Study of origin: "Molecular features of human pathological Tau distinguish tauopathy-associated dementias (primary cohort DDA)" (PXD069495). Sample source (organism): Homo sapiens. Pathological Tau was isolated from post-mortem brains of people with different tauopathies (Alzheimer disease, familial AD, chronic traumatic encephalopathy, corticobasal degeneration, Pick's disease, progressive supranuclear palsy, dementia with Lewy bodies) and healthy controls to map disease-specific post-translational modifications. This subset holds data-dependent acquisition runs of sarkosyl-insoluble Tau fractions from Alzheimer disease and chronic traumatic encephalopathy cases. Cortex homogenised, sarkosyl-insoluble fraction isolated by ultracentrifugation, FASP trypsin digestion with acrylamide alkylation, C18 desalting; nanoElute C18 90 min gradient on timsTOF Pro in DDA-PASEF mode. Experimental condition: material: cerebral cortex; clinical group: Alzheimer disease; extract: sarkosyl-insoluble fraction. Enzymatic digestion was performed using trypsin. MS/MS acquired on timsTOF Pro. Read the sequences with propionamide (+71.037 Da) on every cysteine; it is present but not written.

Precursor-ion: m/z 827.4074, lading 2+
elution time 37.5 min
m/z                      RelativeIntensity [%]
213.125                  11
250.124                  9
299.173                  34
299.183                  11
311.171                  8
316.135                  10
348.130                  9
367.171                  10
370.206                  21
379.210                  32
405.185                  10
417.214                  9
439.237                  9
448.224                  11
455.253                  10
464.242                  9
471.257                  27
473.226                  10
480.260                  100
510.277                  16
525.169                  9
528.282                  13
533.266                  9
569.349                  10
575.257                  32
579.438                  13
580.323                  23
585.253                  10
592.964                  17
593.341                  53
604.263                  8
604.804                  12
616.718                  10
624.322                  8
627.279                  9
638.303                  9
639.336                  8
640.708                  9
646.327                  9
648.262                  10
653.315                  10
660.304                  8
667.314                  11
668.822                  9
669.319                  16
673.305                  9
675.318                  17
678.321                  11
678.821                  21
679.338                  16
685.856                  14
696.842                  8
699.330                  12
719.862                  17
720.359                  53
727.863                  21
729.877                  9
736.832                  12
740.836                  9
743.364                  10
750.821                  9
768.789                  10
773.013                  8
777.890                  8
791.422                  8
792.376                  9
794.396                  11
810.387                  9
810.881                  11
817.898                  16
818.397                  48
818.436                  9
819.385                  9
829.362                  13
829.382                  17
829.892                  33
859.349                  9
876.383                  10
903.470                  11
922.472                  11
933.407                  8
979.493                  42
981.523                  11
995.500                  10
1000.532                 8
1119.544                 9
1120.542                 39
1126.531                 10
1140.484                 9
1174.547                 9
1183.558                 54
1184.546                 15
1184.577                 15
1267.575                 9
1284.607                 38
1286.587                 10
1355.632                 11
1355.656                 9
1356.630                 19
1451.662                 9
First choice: AQVATGM(+15.99)GSNQITFGR
Chance of being right: 0.99
PTMs: oxidation on M7
Chemical formula: C68H112N22O24S
Monoisotopic mass: 1652.7941 Da
Intensity explained: 39%
Cleavages seen: 11 of 15
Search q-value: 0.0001
Cleavage: one end was not made by the enzyme
Residues the ladder does not order: A1-Q2, S9-N10, F14-R16
Peak identities:
379.210 → y3+
480.260 → y4+
593.341 → y5+
922.472 → y8+
979.493 → y9+
1126.531 → y10+
1183.558 → y11+
1284.607 → y12+
1355.632 → y13+
678.321 → y13++
727.863 → y14++
299.173 → b3+
370.206 → b4+
471.257 → b5+
528.282 → b6+
675.318 → b7+
933.407 → b10+
1174.547 → b12+
1267.575 → y12-NH3+
646.327 → y13-CH4SO++
669.319 → y13-H2O++
510.277 → b6-H2O+
818.397 → p-H2O++